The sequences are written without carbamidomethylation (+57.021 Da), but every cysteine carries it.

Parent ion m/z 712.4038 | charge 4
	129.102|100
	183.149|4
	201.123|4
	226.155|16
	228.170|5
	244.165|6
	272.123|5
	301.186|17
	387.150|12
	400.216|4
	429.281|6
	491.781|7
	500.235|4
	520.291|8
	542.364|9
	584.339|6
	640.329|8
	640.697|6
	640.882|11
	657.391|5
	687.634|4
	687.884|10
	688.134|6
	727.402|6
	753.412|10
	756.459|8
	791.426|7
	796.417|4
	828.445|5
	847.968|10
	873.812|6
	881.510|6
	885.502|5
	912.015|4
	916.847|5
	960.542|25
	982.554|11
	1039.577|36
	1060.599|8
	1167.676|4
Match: VKGDVDISLPKLEGDLKGPEVDIKGPK
Est. probability: 99%
Modified residues: none
Molecular formula: C127H216N32O41
Explained intensity: 92%
Protein: Neuroblast differentiation-associated protein AHNAK (AHNAK, Q09666)
Location: 3557-3583
Protein's organism: Homo sapiens
Neutral mass: 2845.586 Da
What each peak is: 129.102 y1-H2O, 1039.577 y10, 960.542 y18++, 301.186 y3, 226.155 y2-H2O, 387.150 internal-GDVD, 982.554 y9, 640.882 y12++, 847.968 y16++, 687.884 y26++++ M+1, 542.364 y5, 640.329 internal-PKLEGD, 1060.599 y20++, 520.291 y10++, 756.459 y7, 491.781 y9++, 791.426 y15++, 584.339 y11++, 244.165 y2, 873.812 y25+++, 727.402 b7, 640.697 y18+++, 429.281 y4, 688.134 y26++++ M+2, 228.170 b2, 272.123 internal-GDV, 657.391 y6, 885.502 y8, 400.216 b4, 912.015 y17++, 687.634 y26++++, 796.417 b8-H2O, 201.123 internal-IS, 1167.676 y11

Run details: Species of origin: Homo sapiens. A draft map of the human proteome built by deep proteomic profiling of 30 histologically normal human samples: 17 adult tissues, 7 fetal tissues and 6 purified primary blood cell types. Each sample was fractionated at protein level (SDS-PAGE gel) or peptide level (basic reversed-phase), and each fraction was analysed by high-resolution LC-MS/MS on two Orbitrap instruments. Sample conditions: clinical group: histologically normal; time: fetal; material: heart; extract: basic reversed-phase peptide fractionation; method: basic reversed-phase fractionation, LTQ Orbitrap Elite; fraction: 07. enzyme=trypsin. Fragmentation technique: HCD.